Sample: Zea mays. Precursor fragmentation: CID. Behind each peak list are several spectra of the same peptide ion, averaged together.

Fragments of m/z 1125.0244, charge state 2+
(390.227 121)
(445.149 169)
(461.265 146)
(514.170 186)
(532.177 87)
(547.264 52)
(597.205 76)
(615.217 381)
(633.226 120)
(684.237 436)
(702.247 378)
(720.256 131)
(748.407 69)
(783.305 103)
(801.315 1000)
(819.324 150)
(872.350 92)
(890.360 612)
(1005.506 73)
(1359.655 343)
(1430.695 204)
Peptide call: [+42.0106]-GDETSTSVAPQEQESTVAGSVK 90%
Intensity explained: 86%; Cleavages seen: 10 of 21
Fragment matches: 390.227 y4 | 445.149 b4 | 461.265 y5 | 514.170 b5-H2O | 532.177 b5 | 615.217 b6-H2O | 633.226 b6 | 702.247 b7-H2O | 720.256 b7 | 748.407 y8 | 801.315 b8-H2O | 819.324 b8 | 872.350 b9-H2O | 890.360 b9 | 1005.506 y10 | 1359.655 y13 | 1430.695 y14